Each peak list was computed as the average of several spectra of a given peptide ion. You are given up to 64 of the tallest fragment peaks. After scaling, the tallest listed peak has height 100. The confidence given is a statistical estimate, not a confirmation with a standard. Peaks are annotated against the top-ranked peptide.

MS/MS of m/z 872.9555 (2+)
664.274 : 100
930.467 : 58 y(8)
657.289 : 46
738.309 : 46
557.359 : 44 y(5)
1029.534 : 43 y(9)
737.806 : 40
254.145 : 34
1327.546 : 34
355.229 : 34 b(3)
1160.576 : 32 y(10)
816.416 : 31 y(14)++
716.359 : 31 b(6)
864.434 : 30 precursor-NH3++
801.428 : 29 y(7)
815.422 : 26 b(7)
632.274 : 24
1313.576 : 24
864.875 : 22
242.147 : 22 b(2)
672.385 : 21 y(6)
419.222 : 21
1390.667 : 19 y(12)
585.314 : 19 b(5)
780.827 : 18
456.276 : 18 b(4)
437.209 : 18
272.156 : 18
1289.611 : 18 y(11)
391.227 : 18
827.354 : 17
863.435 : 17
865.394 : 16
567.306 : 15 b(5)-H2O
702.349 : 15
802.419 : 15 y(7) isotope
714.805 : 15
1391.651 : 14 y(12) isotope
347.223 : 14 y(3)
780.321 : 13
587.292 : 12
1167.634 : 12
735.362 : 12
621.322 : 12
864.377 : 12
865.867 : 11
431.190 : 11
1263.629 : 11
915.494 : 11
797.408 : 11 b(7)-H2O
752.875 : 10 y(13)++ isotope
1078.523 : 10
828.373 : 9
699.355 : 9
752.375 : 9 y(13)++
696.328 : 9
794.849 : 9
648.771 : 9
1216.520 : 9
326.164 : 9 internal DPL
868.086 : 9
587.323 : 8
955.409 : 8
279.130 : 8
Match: LQITEMVEEDPLTVK
How sure: high
Other candidates: none close
Modified residues: none | Formula: C76H129N17O27S | Intensity explained: 43%

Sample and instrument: The sample was taken from Zea mays. Precursor fragmentation: CID.